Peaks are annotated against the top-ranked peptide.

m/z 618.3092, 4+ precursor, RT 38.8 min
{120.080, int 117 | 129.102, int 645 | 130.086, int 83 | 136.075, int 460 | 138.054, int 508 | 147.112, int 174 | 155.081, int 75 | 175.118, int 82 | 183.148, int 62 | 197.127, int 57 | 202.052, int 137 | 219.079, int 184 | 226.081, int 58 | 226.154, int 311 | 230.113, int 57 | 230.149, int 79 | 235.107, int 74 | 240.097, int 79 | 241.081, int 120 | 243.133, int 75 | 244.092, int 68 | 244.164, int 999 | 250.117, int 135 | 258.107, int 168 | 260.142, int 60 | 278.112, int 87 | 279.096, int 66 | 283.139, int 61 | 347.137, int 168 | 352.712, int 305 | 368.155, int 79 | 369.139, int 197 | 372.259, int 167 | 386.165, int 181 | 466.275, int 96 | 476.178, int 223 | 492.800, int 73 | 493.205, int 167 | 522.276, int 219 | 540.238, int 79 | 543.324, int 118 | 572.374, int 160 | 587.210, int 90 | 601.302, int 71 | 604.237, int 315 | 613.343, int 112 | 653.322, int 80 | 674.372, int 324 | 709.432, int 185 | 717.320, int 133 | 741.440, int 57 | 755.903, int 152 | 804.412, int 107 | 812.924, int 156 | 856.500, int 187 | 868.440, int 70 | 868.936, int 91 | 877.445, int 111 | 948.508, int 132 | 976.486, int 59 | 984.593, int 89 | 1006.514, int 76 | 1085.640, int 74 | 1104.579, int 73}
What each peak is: y2 at 244.164; y1-H2O at 129.102; immonium Y at 136.075; y11++ at 674.372; b5 at 604.237; y2-H2O at 226.154; b4 at 476.178; y7 at 856.500; y6 at 709.432; b2 at 219.079; internal QEQ at 386.165; y1 at 147.112; internal QE at 258.107; b3 at 347.137; y3 at 372.259; y5 at 572.374; y13++ at 812.924; y12++ at 755.903; internal NY-CO at 250.117; b6 at 717.320; y9++ at 543.324; immonium F at 120.080; y14++ at 877.445; y13-NH3++ at 804.412; internal HSLK at 466.275; y14-NH3++ at 868.936; b5-NH3 at 587.210; y8 at 984.593; internal NY at 278.112; y1-NH3 at 130.086; b6-CH4SO at 653.322; b5-CH4SO at 540.238; internal TK at 230.149; internal QE-H2O at 240.097; internal QEQ-H2O at 368.155; b2-CH4SO at 155.081; internal LE at 243.133; y9 at 1085.640; y8++ at 492.800; y14-H2O++ at 868.440; internal EN at 244.092; internal YD at 279.096; b3-CH4SO at 283.139; internal EN-H2O at 226.081; internal QE-CO at 230.113
Best match: AM[+15.9949]QEQLENYDFTKFHSLKPK
Est. probability: 0.99
Other possibilities: none found
Theoretical neutral mass: 2469.1998 Da
Organism: Homo sapiens
Observed mass: 2469.208 Da
Residues whose order the peaks leave open: A1-M2, D10-F11, S16-L17

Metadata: The sample was sourced from Homo sapiens. Sample details: clinical group: histologically normal; time: fetal; material: heart; extract: basic reversed-phase peptide fractionation; method: basic reversed-phase fractionation, LTQ Orbitrap Elite; fraction: 29. Cleaved with trypsin. Dissociation method: HCD.